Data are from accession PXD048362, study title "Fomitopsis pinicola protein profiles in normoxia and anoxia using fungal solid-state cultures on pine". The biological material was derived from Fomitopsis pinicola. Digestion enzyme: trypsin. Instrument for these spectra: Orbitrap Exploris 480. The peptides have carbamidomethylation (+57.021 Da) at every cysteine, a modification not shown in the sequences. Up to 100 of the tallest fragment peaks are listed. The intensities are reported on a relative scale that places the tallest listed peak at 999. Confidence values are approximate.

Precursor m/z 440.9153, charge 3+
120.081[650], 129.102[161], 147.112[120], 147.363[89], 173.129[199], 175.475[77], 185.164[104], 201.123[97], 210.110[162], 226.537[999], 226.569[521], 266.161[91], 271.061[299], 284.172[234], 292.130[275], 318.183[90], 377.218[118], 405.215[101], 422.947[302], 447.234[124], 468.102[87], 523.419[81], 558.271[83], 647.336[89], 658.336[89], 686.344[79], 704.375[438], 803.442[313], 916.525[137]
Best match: LSGFIVGSLYHK (99%)
Formula: C63H97N15O16 | Precursor error: +0.2 ppm | Explained intensity: 51% | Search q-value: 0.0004 | Residues whose order the peaks leave open: L1-S2, G3-F4, G7-L9
Interpreted peaks:
y1+ 147.112
y2+ 284.172
y3+ 447.234
y6+ 704.375
y7+ 803.442
y8+ 916.525
b2+ 201.123
b4+ 405.215
y1-H2O+ 129.102
y2-H2O+ 266.161
a2+ 173.129
a4+ 377.218
int SGF 292.130
int GFI 318.183
imm F 120.081